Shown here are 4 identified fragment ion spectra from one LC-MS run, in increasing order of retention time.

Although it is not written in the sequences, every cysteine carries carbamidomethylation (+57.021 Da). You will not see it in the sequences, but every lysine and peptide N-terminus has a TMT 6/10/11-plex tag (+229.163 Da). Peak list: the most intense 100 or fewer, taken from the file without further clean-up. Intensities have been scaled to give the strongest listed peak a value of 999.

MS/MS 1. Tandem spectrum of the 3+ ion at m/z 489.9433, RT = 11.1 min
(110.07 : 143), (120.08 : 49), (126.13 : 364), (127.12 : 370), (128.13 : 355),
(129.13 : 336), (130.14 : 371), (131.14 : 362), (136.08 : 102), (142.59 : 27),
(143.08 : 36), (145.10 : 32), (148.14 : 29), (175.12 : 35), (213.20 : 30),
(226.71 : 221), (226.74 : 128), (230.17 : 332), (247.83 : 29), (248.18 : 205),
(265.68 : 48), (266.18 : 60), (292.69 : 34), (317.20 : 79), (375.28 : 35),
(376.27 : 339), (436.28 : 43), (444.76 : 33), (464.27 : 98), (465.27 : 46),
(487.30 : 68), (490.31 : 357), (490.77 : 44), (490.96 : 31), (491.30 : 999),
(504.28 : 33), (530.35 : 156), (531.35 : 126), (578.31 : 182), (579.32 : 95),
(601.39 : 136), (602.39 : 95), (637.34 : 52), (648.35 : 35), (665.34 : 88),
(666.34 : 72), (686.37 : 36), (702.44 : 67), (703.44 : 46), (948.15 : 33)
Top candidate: SFNSTTAAT[Dehydrated]K, 90%
Peak identities: 376.27 = y1+, 530.35 = y3+, 265.68 = y3++, 601.39 = y4+, 702.44 = y5+, 317.20 = b1+, 464.27 = b2+, 578.31 = b3+, 665.34 = b4+, 436.28 = a2+, 637.34 = a4+, 143.08 = int AA, 120.08 = Imm-F, 230.17 = cleaved tag, 126.13 = reporter ion, 127.12 = reporter ion, 128.13 = reporter ion, 129.13 = reporter ion, 130.14 = reporter ion, 131.14 = reporter ion, 465.27 = b2+ isotope, 579.32 = b3+ isotope, 602.39 = y4+ isotope, 666.34 = b4+ isotope, 703.44 = y5+ isotope

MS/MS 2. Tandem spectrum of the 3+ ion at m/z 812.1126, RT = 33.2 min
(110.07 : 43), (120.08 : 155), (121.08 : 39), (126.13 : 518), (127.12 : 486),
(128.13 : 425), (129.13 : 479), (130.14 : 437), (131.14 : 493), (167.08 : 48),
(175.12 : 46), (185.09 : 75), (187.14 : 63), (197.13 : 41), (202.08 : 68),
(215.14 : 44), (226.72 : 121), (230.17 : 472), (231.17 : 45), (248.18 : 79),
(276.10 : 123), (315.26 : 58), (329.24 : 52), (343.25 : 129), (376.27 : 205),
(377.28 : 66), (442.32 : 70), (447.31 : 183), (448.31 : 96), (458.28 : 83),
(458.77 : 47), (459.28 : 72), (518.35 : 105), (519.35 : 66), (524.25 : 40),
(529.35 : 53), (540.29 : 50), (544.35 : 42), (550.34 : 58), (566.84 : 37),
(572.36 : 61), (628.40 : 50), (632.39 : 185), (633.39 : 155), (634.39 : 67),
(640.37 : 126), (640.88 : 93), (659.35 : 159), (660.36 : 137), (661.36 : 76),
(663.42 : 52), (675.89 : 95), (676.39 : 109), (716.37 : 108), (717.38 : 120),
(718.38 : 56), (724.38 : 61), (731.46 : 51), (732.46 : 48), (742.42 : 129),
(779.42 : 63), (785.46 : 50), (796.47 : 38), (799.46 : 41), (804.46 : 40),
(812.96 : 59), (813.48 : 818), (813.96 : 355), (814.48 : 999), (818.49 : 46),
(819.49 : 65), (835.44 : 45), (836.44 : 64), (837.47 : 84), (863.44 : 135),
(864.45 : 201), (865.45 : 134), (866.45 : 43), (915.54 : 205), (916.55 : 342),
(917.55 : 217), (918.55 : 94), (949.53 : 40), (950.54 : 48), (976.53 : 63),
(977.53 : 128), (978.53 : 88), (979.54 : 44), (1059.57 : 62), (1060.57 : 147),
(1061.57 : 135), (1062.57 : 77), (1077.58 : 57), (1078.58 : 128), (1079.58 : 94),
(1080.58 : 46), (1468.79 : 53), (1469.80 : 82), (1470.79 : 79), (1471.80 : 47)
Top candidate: INSN[Deamidated]GFLTINSQPSVNAAK, 95%
Peak identities: 376.27 = y1+, 447.31 = y2+, 518.35 = y3+, 632.39 = y4+, 731.46 = y5+, 818.49 = y6+, 915.54 = y7+, 458.28 = y7++, 343.25 = b1+, 659.35 = b4+, 716.37 = b5+, 863.44 = b6+, 976.53 = b7+, 1077.58 = b8+, 1059.57 = b8-H2O+, 315.26 = a1+, 835.44 = a6+, 120.08 = Imm-F, 230.17 = cleaved tag, 126.13 = reporter ion, 127.12 = reporter ion, 128.13 = reporter ion, 129.13 = reporter ion, 130.14 = reporter ion, 131.14 = reporter ion, 121.08 = Imm-F isotope, 231.17 = cleaved tag isotope, 377.28 = y1+ isotope, 448.31 = y2+ isotope, 458.77 = y7++ isotope, 519.35 = y3+ isotope, 633.39 = y4+ isotope, 634.39 = y4+ 2nd isotope, 660.36 = b4+ isotope, 661.36 = b4+ 2nd isotope, 732.46 = y5+ isotope

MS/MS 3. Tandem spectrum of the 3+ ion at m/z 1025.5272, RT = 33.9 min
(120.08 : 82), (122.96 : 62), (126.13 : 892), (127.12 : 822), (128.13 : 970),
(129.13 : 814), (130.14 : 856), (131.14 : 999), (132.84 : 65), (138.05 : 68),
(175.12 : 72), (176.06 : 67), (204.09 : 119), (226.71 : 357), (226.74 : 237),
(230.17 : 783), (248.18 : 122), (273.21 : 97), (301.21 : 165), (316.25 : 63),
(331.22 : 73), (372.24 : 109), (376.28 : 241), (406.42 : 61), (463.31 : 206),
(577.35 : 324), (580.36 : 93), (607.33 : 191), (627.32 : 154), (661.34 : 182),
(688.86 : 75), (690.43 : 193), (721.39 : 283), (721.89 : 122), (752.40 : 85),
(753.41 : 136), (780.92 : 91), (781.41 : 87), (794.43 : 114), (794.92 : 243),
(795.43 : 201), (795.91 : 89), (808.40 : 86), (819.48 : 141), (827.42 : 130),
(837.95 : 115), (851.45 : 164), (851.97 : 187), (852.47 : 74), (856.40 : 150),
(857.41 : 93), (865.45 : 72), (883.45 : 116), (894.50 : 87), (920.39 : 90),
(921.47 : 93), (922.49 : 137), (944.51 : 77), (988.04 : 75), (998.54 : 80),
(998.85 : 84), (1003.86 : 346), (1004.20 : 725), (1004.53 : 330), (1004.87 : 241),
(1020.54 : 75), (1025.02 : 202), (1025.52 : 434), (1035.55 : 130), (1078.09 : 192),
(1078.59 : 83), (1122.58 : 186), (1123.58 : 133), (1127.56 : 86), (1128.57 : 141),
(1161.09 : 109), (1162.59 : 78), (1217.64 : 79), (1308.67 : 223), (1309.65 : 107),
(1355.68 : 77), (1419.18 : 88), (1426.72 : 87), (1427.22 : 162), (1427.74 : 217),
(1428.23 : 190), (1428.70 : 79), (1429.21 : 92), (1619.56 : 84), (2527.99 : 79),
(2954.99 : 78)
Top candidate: AAGM[Oxidation]DNDKVEFLWSSEEINSK picked at isotope +1, 99%
Peak identities: 376.28 = y1+, 463.31 = y2+, 577.35 = y3+, 690.43 = y4+, 819.48 = y5+, 1035.55 = y7+, 1122.58 = y8+, 1308.67 = y9+, 301.21 = b1+, 372.24 = b2+, 920.39 = b7+, 688.86 = b9++, 883.45 = b12++, 627.32 = b5-CH4SO+, 856.40 = b7-CH4SO+, 273.21 = a1+, 1003.86 = prec-CH4SO+++, 120.08 = Imm-F, 230.17 = cleaved tag, 126.13 = reporter ion, 127.12 = reporter ion, 128.13 = reporter ion, 129.13 = reporter ion, 130.14 = reporter ion, 131.14 = reporter ion, 857.41 = b7-CH4SO+ isotope, 1004.20 = prec-CH4SO+++ isotope, 1004.53 = prec-CH4SO+++ 2nd isotope, 1004.87 = prec-CH4SO+++ 3rd isotope, 1123.58 = y8+ isotope, 1309.65 = y9+ isotope

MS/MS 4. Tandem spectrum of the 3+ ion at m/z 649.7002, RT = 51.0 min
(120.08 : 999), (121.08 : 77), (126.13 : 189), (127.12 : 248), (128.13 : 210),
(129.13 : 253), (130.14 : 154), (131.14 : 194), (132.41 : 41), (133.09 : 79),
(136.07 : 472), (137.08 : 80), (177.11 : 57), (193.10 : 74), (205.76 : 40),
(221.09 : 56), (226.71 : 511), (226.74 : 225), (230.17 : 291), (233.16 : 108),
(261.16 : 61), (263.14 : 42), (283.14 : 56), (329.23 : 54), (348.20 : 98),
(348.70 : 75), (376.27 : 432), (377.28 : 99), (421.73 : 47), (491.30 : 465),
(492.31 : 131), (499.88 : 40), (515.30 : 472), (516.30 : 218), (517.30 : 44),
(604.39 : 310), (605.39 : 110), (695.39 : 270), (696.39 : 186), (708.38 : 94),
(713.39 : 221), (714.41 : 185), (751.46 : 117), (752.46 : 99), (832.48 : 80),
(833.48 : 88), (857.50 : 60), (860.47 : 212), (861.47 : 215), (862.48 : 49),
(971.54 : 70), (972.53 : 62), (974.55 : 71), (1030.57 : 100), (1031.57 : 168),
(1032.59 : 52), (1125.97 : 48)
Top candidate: VADPTFLGYFIDK picked at isotope +3, 99%
Peak identities: 376.27 = y1+, 491.30 = y2+, 604.39 = y3+, 751.46 = y4+, 971.54 = y6+, 329.23 = b1+, 515.30 = b3+, 713.39 = b5+, 860.47 = b6+, 1030.57 = b8+, 695.39 = b5-H2O+, 832.48 = a6+, 972.53 = prec++, 193.10 = int GY-CO, 221.09 = int GY, 233.16 = int FL-CO, 261.16 = int FL, 120.08 = Imm-F, 136.07 = Imm-Y, 230.17 = cleaved tag, 126.13 = reporter ion, 127.12 = reporter ion, 128.13 = reporter ion, 129.13 = reporter ion, 130.14 = reporter ion, 131.14 = reporter ion, 121.08 = Imm-F isotope, 137.08 = Imm-Y isotope, 377.28 = y1+ isotope, 492.31 = y2+ isotope, 516.30 = b3+ isotope, 605.39 = y3+ isotope, 696.39 = b5-H2O+ isotope, 714.41 = b5+ isotope, 752.46 = y4+ isotope, 833.48 = a6+ isotope, 861.47 = b6+ isotope, 862.48 = b6+ 2nd isotope, 1031.57 = b8+ isotope

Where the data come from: Source organism: Arabidopsis thaliana. Sample conditions: material: whole seedlings. The protease used was trypsin. The instrument was Q Exactive, and the fragmentation method was HCD.